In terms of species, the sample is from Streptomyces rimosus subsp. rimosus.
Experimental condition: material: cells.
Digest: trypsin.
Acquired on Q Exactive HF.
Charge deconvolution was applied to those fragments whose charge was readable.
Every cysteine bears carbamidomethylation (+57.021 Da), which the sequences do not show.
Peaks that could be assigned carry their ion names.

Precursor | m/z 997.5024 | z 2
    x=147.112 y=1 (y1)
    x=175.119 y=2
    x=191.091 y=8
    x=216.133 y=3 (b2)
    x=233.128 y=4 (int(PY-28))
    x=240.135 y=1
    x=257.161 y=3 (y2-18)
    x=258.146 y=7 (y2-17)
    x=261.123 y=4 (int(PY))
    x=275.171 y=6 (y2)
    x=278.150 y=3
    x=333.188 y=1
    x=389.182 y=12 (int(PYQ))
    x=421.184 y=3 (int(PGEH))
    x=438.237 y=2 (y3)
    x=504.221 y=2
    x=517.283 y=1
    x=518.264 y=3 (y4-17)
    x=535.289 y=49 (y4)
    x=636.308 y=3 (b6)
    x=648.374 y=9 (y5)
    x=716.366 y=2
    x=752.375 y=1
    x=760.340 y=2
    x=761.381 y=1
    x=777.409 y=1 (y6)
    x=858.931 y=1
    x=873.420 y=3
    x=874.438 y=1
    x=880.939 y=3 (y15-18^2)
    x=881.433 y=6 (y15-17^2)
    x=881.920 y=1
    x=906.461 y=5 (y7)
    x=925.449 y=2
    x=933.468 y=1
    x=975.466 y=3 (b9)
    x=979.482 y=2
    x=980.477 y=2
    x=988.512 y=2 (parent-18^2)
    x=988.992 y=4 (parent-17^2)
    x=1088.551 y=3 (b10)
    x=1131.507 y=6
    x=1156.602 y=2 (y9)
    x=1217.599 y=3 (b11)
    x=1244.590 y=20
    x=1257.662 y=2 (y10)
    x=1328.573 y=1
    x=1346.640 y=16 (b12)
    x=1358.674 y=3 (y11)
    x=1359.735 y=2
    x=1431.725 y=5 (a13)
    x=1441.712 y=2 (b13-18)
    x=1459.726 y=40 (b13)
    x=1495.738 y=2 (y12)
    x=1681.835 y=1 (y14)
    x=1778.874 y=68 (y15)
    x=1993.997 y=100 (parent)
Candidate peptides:
#1 SKPGEHTTHIEELPYQK (firm)
Mods: none | Calculated mass: 1992.9905 Da | Precursor mass error: -0.1 ppm | Intensity explained: 85% | Bonds covered: 14 of 16 | Protein match: Uncharacterized protein (SRIMR7_14960, A0ABY3YZH0) | Location: 227-243 | Protein's organism: Streptomyces rimosus | Residues the ladder does not order: S1-K2, G4-E5